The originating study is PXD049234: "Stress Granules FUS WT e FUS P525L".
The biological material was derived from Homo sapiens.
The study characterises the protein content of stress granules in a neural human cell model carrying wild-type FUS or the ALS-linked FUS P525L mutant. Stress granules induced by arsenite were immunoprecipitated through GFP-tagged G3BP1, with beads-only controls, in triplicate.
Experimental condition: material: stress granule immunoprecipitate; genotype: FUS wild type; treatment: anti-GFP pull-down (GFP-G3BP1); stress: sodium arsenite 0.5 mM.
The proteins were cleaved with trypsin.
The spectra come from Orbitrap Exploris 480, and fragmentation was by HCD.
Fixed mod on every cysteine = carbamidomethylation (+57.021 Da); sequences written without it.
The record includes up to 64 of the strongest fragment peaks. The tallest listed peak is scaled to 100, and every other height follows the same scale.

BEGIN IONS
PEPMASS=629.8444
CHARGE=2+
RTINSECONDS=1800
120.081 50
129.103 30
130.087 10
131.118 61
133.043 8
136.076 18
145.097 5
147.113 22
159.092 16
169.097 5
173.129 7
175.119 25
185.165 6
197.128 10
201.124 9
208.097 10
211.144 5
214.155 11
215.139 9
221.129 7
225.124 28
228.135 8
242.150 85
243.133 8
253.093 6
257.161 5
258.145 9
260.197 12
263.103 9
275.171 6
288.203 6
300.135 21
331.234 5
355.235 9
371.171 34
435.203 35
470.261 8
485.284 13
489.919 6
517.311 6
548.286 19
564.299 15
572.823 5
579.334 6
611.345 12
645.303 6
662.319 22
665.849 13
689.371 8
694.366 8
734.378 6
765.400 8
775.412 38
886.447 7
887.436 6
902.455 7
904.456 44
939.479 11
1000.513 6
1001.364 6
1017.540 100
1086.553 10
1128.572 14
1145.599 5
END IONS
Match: LQLELNLCQK
Confidence: 0.99
Formula: C54H95N15O17S; Precursor error: -0.7 ppm; Cleavages seen: 8 of 9; From protein: Centrosomal protein of 135 kDa (CEP135, Q66GS9); Protein positions: 368-377; Taxon: Homo sapiens; Precursor neutral mass: 1257.674 Da; Order not fixed by the main ion series: L5-N6
Ion assignments:
| m/z | ion |
|---|---|
| 147.113 | y1 |
| 275.171 | y2 |
| 435.203 | y3 |
| 548.286 | y4 |
| 775.412 | y6 |
| 904.456 | y7 |
| 1017.540 | y8 |
| 1145.599 | y9 |
| 242.150 | b2 |
| 355.235 | b3 |
| 129.103 | y1-H2O |
| 130.087 | y1-NH3 |
| 257.161 | y2-H2O |
| 258.145 | y2-NH3 |
| 645.303 | y5-NH3 |
| 886.447 | y7-H2O |
| 887.436 | y7-NH3 |
| 1000.513 | y8-NH3 |
| 1128.572 | y9-NH3 |
| 564.299 | y9-H2O++ |
| 225.124 | b2-NH3 |
| 214.155 | a2 |
| 215.139 | internal LE-CO |
| 228.135 | internal LN |
| 243.133 | internal LE |
| 470.261 | internal LELN |
| 133.043 | imm(C(cam)) |